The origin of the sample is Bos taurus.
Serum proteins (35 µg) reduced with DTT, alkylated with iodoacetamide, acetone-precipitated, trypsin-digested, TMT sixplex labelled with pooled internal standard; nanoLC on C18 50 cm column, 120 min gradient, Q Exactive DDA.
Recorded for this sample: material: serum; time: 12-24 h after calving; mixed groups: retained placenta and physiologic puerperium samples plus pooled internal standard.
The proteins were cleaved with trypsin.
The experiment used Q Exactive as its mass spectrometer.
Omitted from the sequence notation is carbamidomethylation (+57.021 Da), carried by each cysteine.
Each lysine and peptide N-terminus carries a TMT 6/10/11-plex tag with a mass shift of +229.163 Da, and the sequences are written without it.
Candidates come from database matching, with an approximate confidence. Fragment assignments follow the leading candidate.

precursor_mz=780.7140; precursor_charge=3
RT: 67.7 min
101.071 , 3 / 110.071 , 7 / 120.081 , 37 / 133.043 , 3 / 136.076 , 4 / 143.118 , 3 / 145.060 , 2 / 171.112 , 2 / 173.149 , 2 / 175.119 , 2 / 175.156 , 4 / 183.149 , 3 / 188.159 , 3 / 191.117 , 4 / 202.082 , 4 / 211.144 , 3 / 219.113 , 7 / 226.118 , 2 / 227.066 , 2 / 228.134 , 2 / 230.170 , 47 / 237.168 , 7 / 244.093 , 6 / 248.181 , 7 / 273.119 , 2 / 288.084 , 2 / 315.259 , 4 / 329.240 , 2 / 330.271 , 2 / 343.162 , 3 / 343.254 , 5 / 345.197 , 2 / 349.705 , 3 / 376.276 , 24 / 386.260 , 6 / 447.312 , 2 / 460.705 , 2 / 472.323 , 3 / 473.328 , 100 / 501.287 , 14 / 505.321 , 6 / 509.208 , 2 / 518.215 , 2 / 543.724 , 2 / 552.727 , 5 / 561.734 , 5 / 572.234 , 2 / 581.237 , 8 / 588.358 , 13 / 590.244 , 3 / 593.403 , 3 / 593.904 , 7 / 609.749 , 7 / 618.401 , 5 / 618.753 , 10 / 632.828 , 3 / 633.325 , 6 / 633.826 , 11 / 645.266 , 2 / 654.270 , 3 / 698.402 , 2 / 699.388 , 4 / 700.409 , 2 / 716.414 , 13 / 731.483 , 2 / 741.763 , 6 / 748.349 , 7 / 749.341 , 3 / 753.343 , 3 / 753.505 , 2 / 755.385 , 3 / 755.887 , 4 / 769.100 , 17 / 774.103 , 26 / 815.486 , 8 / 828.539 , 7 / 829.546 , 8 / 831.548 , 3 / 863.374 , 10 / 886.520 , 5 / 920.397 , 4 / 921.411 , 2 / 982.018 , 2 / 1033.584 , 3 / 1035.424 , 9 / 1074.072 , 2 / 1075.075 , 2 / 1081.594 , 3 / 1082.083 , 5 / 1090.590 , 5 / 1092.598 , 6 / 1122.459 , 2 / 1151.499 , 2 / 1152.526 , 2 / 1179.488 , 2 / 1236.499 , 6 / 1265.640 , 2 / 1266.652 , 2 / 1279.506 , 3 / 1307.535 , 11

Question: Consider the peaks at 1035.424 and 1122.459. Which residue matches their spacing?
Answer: A residue mass of 87.032, that of serine (S), matches the observed gap of 87.035.

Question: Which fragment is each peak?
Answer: 376.276 y1 +K, 473.328 y2 +P, 237.168 y2^2, 588.358 y3 +D, 716.414 y4 +Q, 815.486 y5 +V, 886.520 y6 +A, 1033.584 y7 +F, 386.260 b2 +GV, 501.287 b3 +D, 748.349 b5 +SC, 863.374 b6 +D, 920.397 b7 +G, 1035.424 b8 +D, 1122.459 b9 +S, 1179.488 b10 +G, 1236.499 b11 +G, 1307.535 b12 +A, 698.402 y4-H2O, 699.388 y4-NH3, 349.705 y4-H2O^2, 143.118 AV-CO internal, 145.060 SG internal, 171.112 AV internal, 191.117 AF-CO internal, 202.082 SGG internal, 219.113 AF internal, 228.134 VQ internal, 244.093 QD internal, 273.119 SGGA internal, 288.084 DGD internal, 343.162 VQD internal, 101.071 Imm-Q, 120.081 Imm-F, 133.043 Imm-C(cam), 230.170 whole tag

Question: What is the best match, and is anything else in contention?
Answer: GVDSCDGDSGGAFAVQDPK (confidence 99%)

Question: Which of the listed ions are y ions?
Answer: y1, y2, y3, y4, y5, y6 and y7.

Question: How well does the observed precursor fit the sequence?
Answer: Calculation gives m/z 780.7108, hence an error of +4.1 ppm.

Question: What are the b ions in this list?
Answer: b2, b3, b5, b6, b7, b8, b9, b10, b11 and b12.

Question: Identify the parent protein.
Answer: Complement C1s subcomponent (C1S, Q0VCX1), residues 624 to 642.